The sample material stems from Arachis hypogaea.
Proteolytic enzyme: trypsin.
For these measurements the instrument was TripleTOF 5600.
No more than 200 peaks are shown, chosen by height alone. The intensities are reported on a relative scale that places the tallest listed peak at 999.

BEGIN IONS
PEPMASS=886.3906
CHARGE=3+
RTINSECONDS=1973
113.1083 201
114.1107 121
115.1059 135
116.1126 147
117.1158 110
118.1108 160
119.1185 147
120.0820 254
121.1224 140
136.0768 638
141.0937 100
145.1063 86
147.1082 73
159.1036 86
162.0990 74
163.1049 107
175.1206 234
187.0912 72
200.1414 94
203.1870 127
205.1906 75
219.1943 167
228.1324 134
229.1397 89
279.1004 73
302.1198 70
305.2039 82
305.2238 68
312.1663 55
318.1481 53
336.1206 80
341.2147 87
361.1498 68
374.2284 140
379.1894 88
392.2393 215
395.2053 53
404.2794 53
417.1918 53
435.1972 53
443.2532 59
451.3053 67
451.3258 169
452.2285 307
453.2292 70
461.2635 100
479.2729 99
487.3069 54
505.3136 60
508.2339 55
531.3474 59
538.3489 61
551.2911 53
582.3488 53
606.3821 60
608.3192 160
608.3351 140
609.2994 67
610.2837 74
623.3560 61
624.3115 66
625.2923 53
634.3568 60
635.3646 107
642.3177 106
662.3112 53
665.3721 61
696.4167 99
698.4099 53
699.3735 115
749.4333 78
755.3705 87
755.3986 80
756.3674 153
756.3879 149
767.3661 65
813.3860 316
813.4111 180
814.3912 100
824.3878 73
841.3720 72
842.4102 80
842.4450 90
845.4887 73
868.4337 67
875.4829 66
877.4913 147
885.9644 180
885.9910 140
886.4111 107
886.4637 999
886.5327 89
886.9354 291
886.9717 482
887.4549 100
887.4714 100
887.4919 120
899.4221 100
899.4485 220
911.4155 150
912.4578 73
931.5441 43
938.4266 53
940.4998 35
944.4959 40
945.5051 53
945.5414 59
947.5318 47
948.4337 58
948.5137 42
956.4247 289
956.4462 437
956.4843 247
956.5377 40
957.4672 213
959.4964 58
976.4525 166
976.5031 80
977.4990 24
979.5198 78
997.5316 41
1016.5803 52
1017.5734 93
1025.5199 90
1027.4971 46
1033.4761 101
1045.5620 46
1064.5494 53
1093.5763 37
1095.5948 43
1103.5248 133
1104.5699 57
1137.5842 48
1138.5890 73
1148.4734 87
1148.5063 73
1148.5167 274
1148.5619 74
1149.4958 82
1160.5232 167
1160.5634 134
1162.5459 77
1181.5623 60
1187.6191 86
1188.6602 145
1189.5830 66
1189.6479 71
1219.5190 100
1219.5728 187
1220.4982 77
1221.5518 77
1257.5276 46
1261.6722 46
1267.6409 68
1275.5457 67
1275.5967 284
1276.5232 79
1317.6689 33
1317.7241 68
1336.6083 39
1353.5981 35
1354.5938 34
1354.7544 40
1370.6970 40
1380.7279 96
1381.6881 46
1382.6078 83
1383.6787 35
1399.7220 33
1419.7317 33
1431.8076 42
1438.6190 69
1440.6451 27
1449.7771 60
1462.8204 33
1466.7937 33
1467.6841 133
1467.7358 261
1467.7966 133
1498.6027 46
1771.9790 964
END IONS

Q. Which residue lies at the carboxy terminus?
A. Residue: arginine (R).

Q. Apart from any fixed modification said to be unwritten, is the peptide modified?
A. Yes, it is modified: an iTRAQ 8-plex tag on the N-terminus.

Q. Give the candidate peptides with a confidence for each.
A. (+304.21)-SSYGGGYGDAYDGFGGSFGVGGYR (high, 99%)

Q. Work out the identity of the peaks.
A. 113.1083 (reporter ion) | 114.1107 (reporter ion) | 115.1059 (reporter ion) | 116.1126 (reporter ion) | 117.1158 (reporter ion) | 118.1108 (reporter ion) | 119.1185 (reporter ion) | 121.1224 (reporter ion) | 136.0768 (imm. Y) | 175.1206 (y1) | 336.1206 (YGD internal) | 392.2393 (b1) | 395.2053 (y3) | 435.1972 (y4-NH3) | 452.2285 (y4) | 453.2292 (y4 M+1) | 461.2635 (b2-H2O) | 479.2729 (b2) | 551.2911 (y5) | 608.3192 (y6) | 699.3735 (b4) | 755.3705 (y7) | 756.3879 (b5) | 813.4111 (b6) | 841.3720 (y17²⁺) | 842.4102 (y8) | 899.4485 (y9) | 956.4462 (y10) | 976.4525 (b7) | 1033.4761 (b8) | 1103.5248 (y11) | 1148.5167 (b9) | 1160.5634 (y12) | 1219.5728 (b10) | 1275.5967 (y13) | 1382.6078 (b11) | 1438.6190 (y14)